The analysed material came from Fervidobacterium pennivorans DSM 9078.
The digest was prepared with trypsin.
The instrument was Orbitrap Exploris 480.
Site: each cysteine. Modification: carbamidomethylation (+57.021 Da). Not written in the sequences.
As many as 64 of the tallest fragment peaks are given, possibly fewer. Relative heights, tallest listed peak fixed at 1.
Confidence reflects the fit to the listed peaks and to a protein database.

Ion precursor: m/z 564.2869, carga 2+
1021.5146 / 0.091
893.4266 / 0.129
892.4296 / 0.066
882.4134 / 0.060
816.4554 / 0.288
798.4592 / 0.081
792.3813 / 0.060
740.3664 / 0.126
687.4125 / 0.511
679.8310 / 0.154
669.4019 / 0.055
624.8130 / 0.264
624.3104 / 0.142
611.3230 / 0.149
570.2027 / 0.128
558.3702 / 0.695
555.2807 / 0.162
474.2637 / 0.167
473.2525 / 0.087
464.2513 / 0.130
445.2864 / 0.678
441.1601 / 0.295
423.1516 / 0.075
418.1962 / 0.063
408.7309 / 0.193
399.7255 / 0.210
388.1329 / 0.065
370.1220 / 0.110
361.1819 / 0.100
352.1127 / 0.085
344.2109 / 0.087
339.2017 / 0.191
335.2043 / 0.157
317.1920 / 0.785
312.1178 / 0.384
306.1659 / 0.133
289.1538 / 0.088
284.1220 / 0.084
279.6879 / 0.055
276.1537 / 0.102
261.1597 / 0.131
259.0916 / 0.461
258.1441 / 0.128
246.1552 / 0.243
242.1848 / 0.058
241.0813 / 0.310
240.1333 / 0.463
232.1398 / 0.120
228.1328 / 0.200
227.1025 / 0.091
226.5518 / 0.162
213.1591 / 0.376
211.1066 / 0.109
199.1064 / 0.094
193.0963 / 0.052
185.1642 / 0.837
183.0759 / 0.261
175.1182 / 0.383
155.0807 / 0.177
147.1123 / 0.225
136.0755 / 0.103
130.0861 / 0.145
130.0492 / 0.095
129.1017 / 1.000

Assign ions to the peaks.
175.1182 y1 +R, 246.1552 y2 +A, 317.1920 y3 +A, 445.2864 y4 +K, 558.3702 y5 +L, 279.6879 y5^2, 687.4125 y6 +E, 344.2109 y6^2, 816.4554 y7 +E, 408.7309 y7^2, 473.2525 y8^2 +E, 183.0759 b2 +[Gln->pyro-Glu]-QA, 312.1178 b3 +E, 441.1601 b4 +E, 570.2027 b5 +E, 882.4134 b8 +LKA, 669.4019 y6-H2O, 335.2043 y6-H2O^2, 399.7255 y7-H2O^2, 464.2513 y8-H2O^2, 423.1516 b4-H2O, 155.0807 a2, 284.1220 a3, 555.2807 p-H2O^2, 241.0813 int(EE-H2O), 242.1848 int(LK), 259.0916 int(EE), 370.1220 int(EEE-H2O), 388.1329 int(EEE)

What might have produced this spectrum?
[Gln->pyro-Glu]-QAEEELKAAR
Posterior probability: 99%
Other contenders: n/a

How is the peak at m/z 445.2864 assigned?
m/z 445.2864: y4, the last 4 residues (KAAR), charge 1+.

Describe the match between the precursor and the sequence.
Calculation gives m/z 564.2882, hence an error of -2.3 ppm.